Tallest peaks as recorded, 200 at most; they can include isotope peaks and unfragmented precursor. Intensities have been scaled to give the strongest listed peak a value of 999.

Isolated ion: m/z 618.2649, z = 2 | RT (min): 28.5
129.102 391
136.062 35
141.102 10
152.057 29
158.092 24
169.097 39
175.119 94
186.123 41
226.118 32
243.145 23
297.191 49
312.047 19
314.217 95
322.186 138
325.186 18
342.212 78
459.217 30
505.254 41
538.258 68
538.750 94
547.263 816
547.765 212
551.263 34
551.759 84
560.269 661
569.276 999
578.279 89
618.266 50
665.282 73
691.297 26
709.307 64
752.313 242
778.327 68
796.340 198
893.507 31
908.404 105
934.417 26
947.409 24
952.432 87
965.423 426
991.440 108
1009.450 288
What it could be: {"KGGVSC[+57.0215]GTS[+79.9663]FR": "65%", "KGGVS[+79.9663]C[+57.0215]GTSFR": "20%", "KGGVSC[+57.0215]GT[+79.9663]SFR": "15%"}
The doubt is over which residue is modified.
Protein match: Wings apart-like protein homolog (WAPL, Q7Z5K2)
Peak labels, assuming the first: p-98(2+) = 569.276; y10-98 = 1009.450; y7-98 = 796.340; y2 = 322.186; a4 = 314.217; y1 = 175.119; y9-98 = 952.432; b4 = 342.212; y6-98 = 709.307; p(2+) = 618.266; b2 = 186.123; b2-17 = 169.097; b3-17 = 226.118; y1-17 = 158.092; b3 = 243.145; b4-17 = 325.186

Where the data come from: Organism of origin: Homo sapiens. Protein digestion was performed with trypsin. Instrument | Q Exactive Plus.